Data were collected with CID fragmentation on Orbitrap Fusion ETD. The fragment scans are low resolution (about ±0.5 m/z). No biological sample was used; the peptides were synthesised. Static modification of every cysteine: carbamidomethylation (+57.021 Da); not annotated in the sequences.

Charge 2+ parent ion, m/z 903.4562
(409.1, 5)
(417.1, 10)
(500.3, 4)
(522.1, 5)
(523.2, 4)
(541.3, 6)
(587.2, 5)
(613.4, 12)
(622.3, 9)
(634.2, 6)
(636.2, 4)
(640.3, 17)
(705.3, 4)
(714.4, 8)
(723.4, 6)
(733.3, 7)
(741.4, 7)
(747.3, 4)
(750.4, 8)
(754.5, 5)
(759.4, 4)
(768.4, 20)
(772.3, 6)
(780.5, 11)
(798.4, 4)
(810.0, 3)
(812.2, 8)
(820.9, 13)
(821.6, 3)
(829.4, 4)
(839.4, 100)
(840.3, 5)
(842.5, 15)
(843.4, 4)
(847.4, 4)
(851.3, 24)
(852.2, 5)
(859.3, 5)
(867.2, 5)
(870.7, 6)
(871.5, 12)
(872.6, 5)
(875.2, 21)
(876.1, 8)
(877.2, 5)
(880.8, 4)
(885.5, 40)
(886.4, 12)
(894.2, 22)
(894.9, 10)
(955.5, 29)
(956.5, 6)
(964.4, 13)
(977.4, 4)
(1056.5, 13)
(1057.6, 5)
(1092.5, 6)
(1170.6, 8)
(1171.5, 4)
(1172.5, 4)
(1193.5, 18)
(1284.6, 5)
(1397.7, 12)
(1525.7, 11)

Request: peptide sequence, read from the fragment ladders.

At charge 2+, a precursor m/z of 903.4562 gives a neutral mass of 1804.898 Da.

y series, read from the C-terminus, beginning at water plus a proton (19.018):
y? 409.1: +390.1 = residues not identified by this step
y? 522.1: +113.0 = L/I
y? 636.2: +114.1 = N
y? 750.4: +114.2 = N
y? 851.3: +100.9 = T
y? 964.4: +113.1 = L/I
y? 1092.5: +128.1 = K/Q
y? 1193.5: +101.0 = T
Step from the last y ion to MH+: 612.4 = residues not identified by this step

b series read N-terminus first; origin at a proton (1.007):
b? 500.3: +499.3 = residues not identified by this step
b? 613.4: +113.1 = L/I
b? 714.4: +101.0 = T
b? 842.5: +128.1 = K/Q
b? 955.5: +113.0 = L/I
b? 1056.5: +101.0 = T
b? 1170.6: +114.1 = N
b? 1284.6: +114.0 = N
b? 1397.7: +113.1 = L/I
b? 1525.7: +128.0 = K/Q
Step from the final b ion to the whole peptide (MH+ - H2O): 262.2 = a gap that could be D + F, or D + M(+15.99), or M + M, or V + Y

Result: [499.3 Da]LT(K/Q)LTNNL(K/Q)[262.2 Da], incomplete where a mass is shown. Leu and Ile weigh the same, so both are written L.

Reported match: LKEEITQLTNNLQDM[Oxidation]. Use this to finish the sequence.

The gap of 499.3 is LKEE, calculated 499.264.
The gap of 262.2 is DM[Oxidation], calculated 262.062.
Peptide mass: 1804.888 Da (calculated).

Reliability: 90%
Labelled peaks:
m/z 409.1: y3 +QDM[Oxidation]
m/z 522.1: y4 +L
m/z 636.2: y5 +N
m/z 750.4: y6 +N
m/z 851.3: y7 +T
m/z 964.4: y8 +L
m/z 1092.5: y9 +Q
m/z 1193.5: y10 +T
m/z 500.3: b4
m/z 613.4: b5 +I
m/z 714.4: b6 +T
m/z 842.5: b7 +Q
m/z 955.5: b8 +L
m/z 1056.5: b9 +T
m/z 1170.6: b10 +N
m/z 1284.6: b11 +N
m/z 1397.7: b12 +L
m/z 1525.7: b13 +Q
m/z 820.9: b14^2+ +D
m/z 733.3: y6-NH3
m/z 894.2: p-H2O^2+
m/z 843.4: b7 isotope
m/z 852.2: y7 isotope
m/z 956.5: b8 isotope
m/z 1057.6: b9 isotope
m/z 1171.5: b10 isotope